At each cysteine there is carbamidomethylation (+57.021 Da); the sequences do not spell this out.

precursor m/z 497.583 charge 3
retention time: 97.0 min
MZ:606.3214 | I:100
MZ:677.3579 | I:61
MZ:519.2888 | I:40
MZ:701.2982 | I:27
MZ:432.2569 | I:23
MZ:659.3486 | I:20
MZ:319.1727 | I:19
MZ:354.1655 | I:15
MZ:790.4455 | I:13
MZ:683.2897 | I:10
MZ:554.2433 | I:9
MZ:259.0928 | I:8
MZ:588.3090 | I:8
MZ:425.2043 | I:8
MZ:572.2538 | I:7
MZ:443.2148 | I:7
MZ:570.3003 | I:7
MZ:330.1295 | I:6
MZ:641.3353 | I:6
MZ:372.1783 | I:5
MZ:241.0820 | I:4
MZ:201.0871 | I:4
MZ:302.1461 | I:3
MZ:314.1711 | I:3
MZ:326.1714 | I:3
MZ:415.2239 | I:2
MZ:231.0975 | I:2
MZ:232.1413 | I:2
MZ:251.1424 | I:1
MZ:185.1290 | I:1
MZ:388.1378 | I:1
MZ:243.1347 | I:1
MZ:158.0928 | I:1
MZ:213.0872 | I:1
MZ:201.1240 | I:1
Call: EELAEELASSLSGR - 0.99
Calculated monoisotopic mass: 1489.7260 Da
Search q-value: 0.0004
Protein match: Myosin-11 (MYH11, P35749)
Residues: 1711-1724
Organism: Homo sapiens
Precursor neutral mass: 1489.727 Da
What each peak is: y6 606.3214, y7 677.3579, y5 519.2888, b6 701.2982, y4 432.2569, y7-H2O 659.3486, y3 319.1727, b3-H2O 354.1655, y8 790.4455, b6-H2O 683.2897, b5-H2O 554.2433, b2 259.0928, y6-H2O 588.3090, b4-H2O 425.2043, b5 572.2538, b4 443.2148, int(AEE) 330.1295, b3 372.1783, b2-H2O 241.0820, int(AE) 201.0871, y3-NH3 302.1461, int(ELA) 314.1711, a2 231.0975, y2 232.1413, y5-H2O^2 251.1424, int(LA) 185.1290, int(EL) 243.1347, y1-NH3 158.0928, int(SL) 201.1240

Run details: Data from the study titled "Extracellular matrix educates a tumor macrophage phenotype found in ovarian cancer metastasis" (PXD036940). Organism(s): Homo sapiens. The sample: clinical group: ovarian cancer metastasis; extract: ECM enrichment, urea solubilization, trypsin digest. The proteins had been digested by trypsin. The data come from Q Exactive.